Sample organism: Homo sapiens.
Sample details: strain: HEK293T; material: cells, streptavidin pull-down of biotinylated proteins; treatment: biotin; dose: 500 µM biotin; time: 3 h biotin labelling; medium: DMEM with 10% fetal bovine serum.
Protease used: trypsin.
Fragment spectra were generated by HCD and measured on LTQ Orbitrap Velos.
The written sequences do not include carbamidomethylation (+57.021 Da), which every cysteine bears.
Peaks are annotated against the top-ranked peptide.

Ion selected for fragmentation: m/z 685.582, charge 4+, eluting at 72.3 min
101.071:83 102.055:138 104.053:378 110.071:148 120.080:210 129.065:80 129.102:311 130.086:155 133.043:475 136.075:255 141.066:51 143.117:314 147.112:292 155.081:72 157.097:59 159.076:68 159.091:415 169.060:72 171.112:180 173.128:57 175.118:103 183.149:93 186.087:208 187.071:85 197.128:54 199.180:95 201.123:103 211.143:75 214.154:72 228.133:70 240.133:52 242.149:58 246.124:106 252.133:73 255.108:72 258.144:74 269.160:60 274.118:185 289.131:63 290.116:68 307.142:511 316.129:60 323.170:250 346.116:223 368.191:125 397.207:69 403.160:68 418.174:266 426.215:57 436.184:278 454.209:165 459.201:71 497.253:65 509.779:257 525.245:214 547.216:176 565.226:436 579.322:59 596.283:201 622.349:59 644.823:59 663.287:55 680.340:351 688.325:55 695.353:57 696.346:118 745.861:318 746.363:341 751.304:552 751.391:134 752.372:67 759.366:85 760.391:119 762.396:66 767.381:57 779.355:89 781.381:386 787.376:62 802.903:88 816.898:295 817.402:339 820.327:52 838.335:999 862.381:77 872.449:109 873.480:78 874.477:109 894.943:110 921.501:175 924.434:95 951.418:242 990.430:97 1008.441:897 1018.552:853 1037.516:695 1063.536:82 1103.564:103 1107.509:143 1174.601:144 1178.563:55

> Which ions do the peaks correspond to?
{"imm Q": 101.071, "imm E": 102.055, "imm M": 104.053, "imm H": 110.071, "GA internal": 129.065, "y1-H2O": 129.102, "y1-NH3": 130.086, "imm C(cam)": 133.043, "AV-CO internal": 143.117, "y1": 147.112, "PG internal": 155.081, "VG internal": 157.097, "imm W": 159.091, "b2-NH3": 169.060, "AV internal": 171.112, "LS-CO internal": 173.128, "LP-CO internal": 183.149, "b2": 186.087, "LS internal": 201.123, "LP internal": 211.143, "AVG internal": 228.133, "KE-H2O internal": 240.133, "AAV internal": 242.149, "SW-CO internal": 246.124, "PPG internal": 252.133, "KE internal": 258.144, "SW internal": 274.118, "y2-H2O": 289.131, "y2-NH3": 290.116, "y2": 307.142, "WE internal": 316.129, "PPGA internal": 323.170, "b3": 346.116, "SWE internal": 403.160, "y3-H2O": 418.174, "y3": 436.184, "b8-NH3^2": 454.209, "b4": 459.201, "PPGAMA internal": 525.245, "y4-H2O": 547.216, "y4": 565.226, "b12^2": 644.823, "b13^2": 680.340, "b14^2": 745.861, "b14^2 M+1": 746.363, "y5": 751.304, "b15^2": 781.381, "b7": 787.376, "b16^2": 816.898, "b16^2 M+1": 817.402, "y6-H2O": 820.327, "y6": 838.335, "b18^2": 894.943, "b8": 924.434, "y7": 951.418, "y8-H2O": 990.430, "y8": 1008.441, "b9": 1037.516, "y9": 1107.509}

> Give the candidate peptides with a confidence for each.
GQCIKEAHLPPGAMAAVGLSWEECK
Chance of being right: 99%
Other candidates: none

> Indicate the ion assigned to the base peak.
Peak m/z 838.335 -> y6: the last 6 residues (SWEECK), charge 1+.

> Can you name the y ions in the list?
y1, y2, y3, y4, y5, y6, y7, y8 and y9.

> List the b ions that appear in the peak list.
b2, b3, b4, b7, b8, b9, b12, b13, b14, b15, b16 and b18.

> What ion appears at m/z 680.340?
The peak at m/z 680.340 is assigned to b13^2, which represents the first 13 residues (GQCIKEAHLPPGA), charge 2+.